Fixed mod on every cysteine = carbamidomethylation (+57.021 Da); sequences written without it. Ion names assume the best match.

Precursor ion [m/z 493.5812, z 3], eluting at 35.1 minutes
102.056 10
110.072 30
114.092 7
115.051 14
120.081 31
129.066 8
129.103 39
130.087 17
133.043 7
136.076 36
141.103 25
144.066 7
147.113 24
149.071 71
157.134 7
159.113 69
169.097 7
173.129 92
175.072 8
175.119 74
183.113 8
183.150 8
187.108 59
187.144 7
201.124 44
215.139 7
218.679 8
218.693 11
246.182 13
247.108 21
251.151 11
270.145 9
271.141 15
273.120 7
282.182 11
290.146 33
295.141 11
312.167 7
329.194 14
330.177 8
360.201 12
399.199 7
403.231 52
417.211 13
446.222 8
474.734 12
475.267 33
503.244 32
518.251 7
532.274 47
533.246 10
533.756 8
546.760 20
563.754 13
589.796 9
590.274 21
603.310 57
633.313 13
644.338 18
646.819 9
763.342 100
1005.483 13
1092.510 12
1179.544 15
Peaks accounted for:
* 102.056 = imm. E
* 133.043 = imm. C(cam)
* 159.113 = a2
* 169.097 = b2-H2O
* 173.129 = internal SL-CO
* 175.072 = internal SS
* 175.119 = y1
* 183.113 = internal SL-H2O
* 187.108 = b2
* 201.124 = internal SL
* 273.120 = y2-NH3
* 282.182 = b3-H2O
* 290.146 = y2
* 312.167 = internal SK(gg)-H2O
* 330.177 = internal SK(gg)
* 399.199 = internal SSK(gg)-H2O
* 403.231 = y3
* 417.211 = internal SSK(gg)
* 503.244 = y7^2+
* 532.274 = y4
* 546.760 = y8^2+
* 590.274 = y9^2+
* 603.310 = y5
* 646.819 = y10^2+
* 763.342 = y6
* 1005.483 = y7
* 1092.510 = y8
* 1179.544 = y9
Peptide call: VSLSSK(gg)CAEIDR
Confidence in the match: 99%
Alternatives: n/a
Mods: a diglycine remnant of ubiquitin on K6
Molecular formula: C59H103N19O23S
Matched intensity: 59%
Cleavages seen: 10 of 11
Precursor neutral mass: 1477.722 Da

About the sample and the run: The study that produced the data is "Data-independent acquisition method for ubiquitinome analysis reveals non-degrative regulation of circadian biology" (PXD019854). The biological material was derived from Homo sapiens. Sample conditions: strain: U2OS; material: cells; treatment: MG132 (proteasome inhibitor); dose: 10 µM; time: 4 h; medium: DMEM with 10% fetal bovine serum; extract: diGly (K-ε-GG) antibody enrichment; fraction: pool P2. The proteins were cleaved with trypsin. Fragment spectra were generated by HCD and measured on Q Exactive.